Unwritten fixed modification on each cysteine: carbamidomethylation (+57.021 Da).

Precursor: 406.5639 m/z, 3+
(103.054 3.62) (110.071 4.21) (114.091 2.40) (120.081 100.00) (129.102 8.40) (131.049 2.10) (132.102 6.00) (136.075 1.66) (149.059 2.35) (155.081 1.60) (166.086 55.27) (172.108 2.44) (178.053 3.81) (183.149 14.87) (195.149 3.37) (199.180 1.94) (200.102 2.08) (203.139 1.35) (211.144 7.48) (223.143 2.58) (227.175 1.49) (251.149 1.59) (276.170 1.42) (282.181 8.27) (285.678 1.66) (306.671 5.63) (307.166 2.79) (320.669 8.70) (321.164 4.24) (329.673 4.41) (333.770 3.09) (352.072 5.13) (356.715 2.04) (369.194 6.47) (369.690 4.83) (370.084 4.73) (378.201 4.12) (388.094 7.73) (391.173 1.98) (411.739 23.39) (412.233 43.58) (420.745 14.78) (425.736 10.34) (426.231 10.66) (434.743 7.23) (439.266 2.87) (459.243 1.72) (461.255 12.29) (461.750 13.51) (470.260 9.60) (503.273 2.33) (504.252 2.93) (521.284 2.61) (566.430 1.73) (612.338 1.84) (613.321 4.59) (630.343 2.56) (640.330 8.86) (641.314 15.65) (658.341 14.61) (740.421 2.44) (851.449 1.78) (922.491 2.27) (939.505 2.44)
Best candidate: QAAHLHPIAIF
Est. probability: 99%
PTMs: none | Error: -1.5 ppm | Share of listed intensity explained: 67% | Bond coverage: 7 of 10 | Protein: Disks large homolog 4 (DLG4, P78352) | Location: 639-649 | Neutral mass: 1216.670 Da | Stretches of unproven order: Q1-A2, A3-L5
Ions assigned:
H immonium	110.071
F immonium	120.081
y1	166.086
a2	172.108
internal-PI-28	183.149
b2	200.102
internal-PI	211.144
internal-HL	251.149
internal-PIA	282.181
b6-18^2	320.669
b6-17^2	321.164
b6^2	329.673
b7-18^2	369.194
b7-17^2	369.690
b7^2	378.201
b4-17	391.173
b8-18^2	425.736
b8-17^2	426.231
b8^2	434.743
internal-AHLH	459.243
b9-18^2	461.255
b9-17^2	461.750
b9^2	470.260
b5-18	503.273
b5-17	504.252
b5	521.284
a6	630.343
b6-18	640.330
b6-17	641.314
b6	658.341
b8-17	851.449
b9-17	922.491
b9	939.505

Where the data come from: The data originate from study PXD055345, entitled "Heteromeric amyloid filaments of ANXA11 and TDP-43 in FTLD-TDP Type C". Species sampled: Homo sapiens. Sample details: material: prefrontal cortex, sarkosyl-insoluble filament extract; clinical group: FTLD-TDP type C; extract: sarkosyl-insoluble, chymotrypsin digest; fraction: 1. Enzymatic digestion was performed using chymotrypsin. Acquisition details: instrument Q Exactive Plus, fragmentation HCD.